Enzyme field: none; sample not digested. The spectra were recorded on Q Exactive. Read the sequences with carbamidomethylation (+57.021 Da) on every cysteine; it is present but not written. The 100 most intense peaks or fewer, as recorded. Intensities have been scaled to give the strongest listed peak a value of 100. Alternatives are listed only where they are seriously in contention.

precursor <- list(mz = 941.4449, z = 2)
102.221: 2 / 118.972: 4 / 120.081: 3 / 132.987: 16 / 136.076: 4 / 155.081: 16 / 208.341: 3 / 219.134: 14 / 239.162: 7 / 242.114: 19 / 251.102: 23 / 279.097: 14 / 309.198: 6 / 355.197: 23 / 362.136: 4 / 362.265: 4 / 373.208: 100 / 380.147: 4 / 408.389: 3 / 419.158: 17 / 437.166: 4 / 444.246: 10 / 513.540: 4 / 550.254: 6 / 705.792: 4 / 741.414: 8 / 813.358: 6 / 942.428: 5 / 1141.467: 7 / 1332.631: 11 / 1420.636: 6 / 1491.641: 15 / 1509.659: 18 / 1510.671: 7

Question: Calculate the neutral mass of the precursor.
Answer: 1880.875 Da [(m/z − 1.00728) × 2].

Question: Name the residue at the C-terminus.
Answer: Leucine or isoleucine, symbol L/I.

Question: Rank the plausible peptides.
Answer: DYTGLFFCHPLSAPGSL
Match confidence: firm, 99%

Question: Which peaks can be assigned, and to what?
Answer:
219.134 → y2
373.208 → y4
444.246 → y5
741.414 → y8
1332.631 → y12
279.097 → b2
380.147 → b3
437.166 → b4
550.254 → b5
1141.467 → b9
1509.659 → b13
355.197 → y4-H2O
362.136 → b3-H2O
419.158 → b4-H2O
1420.636 → b12-H2O
251.102 → a2
155.081 → internal PG
242.114 → internal PGS
120.081 → imm F
136.076 → imm Y
1510.671 → b13+i

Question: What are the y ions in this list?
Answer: y2, y4, y5, y8 and y12.

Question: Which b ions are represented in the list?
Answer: b2, b3, b4, b5, b9 and b13.